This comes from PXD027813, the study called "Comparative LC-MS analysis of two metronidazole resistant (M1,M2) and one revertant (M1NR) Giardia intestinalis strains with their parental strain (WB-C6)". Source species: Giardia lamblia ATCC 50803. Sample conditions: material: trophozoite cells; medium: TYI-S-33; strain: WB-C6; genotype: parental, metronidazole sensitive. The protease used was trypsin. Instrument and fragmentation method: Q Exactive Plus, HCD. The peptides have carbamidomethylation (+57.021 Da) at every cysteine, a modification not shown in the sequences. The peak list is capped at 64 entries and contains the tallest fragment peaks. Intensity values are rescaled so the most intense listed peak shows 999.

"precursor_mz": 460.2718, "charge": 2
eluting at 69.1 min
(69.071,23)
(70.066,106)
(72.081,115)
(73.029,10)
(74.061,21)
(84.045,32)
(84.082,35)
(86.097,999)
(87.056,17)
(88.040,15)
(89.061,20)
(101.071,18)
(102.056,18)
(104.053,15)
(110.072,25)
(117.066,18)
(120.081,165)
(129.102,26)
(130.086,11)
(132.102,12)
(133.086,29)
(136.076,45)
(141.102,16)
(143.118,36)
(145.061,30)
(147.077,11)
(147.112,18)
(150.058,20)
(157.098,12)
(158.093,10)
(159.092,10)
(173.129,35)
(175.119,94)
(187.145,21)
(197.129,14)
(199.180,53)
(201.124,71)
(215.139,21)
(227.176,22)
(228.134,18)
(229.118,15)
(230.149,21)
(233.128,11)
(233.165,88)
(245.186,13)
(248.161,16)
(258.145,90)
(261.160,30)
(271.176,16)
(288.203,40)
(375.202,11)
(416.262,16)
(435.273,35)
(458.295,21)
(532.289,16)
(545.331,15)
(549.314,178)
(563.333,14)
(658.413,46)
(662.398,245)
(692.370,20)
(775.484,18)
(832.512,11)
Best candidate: SGIINFIR
ID confidence: high
Mods: none | Mass error: +0.4 ppm | Intensity explained: 68% | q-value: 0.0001 | Protein match: Lysine--tRNA ligase (GL50803_0016766, A8BEL5) | Species: Giardia intestinalis | Measured neutral mass: 918.529 Da
Fragment assignments:
(69.071,23) <?>
(70.066,106) <?>
(72.081,115) <?>
(73.029,10) <?>
(74.061,21) <?>
(84.045,32) <?>
(84.082,35) <?>
(86.097,999) <immonium L/I>
(87.056,17) <immonium N>
(88.040,15) <?>
(89.061,20) <?>
(101.071,18) <?>
(102.056,18) <?>
(104.053,15) <?>
(110.072,25) <?>
(117.066,18) <a2>
(120.081,165) <immonium F>
(129.102,26) <?>
(130.086,11) <?>
(132.102,12) <?>
(133.086,29) <?>
(136.076,45) <?>
(141.102,16) <?>
(143.118,36) <?>
(145.061,30) <b2>
(147.077,11) <?>
(147.112,18) <?>
(150.058,20) <?>
(157.098,12) <?>
(158.093,10) <y1-17>
(159.092,10) <?>
(173.129,35) <?>
(175.119,94) <y1>
(187.145,21) <?>
(197.129,14) <?>
(199.180,53) <int. II-28>
(201.124,71) <?>
(215.139,21) <?>
(227.176,22) <int. II>
(228.134,18) <int. IN>
(229.118,15) <?>
(230.149,21) <a3>
(233.128,11) <?>
(233.165,88) <int. FI-28>
(245.186,13) <?>
(248.161,16) <?>
(258.145,90) <b3>
(261.160,30) <int. FI>
(271.176,16) <y2-17>
(288.203,40) <y2>
(375.202,11) <int. INF>
(416.262,16) <?>
(435.273,35) <y3>
(458.295,21) <?>
(532.289,16) <y4-17>
(545.331,15) <?>
(549.314,178) <y4>
(563.333,14) <?>
(658.413,46) <?>
(662.398,245) <y5>
(692.370,20) <?>
(775.484,18) <y6>
(832.512,11) <y7>